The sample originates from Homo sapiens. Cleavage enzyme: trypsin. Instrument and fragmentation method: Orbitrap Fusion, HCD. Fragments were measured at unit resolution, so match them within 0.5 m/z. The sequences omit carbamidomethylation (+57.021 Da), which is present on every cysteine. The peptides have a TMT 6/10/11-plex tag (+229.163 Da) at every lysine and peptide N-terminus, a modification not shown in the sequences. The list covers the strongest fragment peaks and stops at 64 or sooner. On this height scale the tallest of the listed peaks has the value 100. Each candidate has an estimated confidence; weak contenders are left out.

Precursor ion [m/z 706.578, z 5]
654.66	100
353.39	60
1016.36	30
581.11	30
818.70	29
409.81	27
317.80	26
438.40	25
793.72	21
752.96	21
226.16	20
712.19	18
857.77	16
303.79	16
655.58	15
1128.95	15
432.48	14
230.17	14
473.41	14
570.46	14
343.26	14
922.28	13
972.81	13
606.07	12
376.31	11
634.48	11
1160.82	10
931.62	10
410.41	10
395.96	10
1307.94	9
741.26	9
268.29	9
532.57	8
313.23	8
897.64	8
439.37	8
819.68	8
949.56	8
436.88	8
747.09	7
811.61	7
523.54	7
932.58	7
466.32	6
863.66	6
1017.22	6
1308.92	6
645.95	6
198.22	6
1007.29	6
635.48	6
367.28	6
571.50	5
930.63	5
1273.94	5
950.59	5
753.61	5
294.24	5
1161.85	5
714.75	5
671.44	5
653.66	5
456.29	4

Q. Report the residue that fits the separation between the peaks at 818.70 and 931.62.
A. The step is 112.92; leucine or isoleucine (L/I) has residue mass 113.08 and matches it.

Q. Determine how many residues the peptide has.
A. 27 residues in total.

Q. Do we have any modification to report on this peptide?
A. No modification to report.

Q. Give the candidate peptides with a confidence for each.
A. HAPVALLNDIPQSTEQYDPFAEHRPPK [0.99]

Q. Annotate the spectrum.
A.
376.31: y_1+
473.41: y_2+
570.46: y_3+
863.66: y_5+
432.48: y_5++
532.57: y_7++
606.07: y_8++
1307.94: y_9+
654.66: y_9++
712.19: y_10++
857.77: y_12++
922.28: y_13++
1016.36: y_15++
1128.95: y_17++
752.96: y_17+++
367.28: b_1+
438.40: b_2+
268.29: b_3++
634.48: b_4+
317.80: b_4++
353.39: b_5++
818.70: b_6+
409.81: b_6++
931.62: b_7+
466.32: b_7++
1160.82: b_9+
581.11: b_9++
1273.94: b_10+
456.29: y_2-NH3+
793.72: b_13++ or y_11++
972.81: y_14++ or b_16++
439.37: b_2+ isotope
571.50: y_3+ isotope
635.48: b_4+ isotope
819.68: b_6+ isotope
932.58: b_7+ isotope
1161.85: b_9+ isotope
1308.92: y_9+ isotope

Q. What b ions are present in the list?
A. b1, b2, b3, b4, b5, b6, b7, b9 and b10.

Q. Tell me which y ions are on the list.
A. y1, y2, y3, y5, y7, y8, y9, y10, y12, y13, y15 and y17.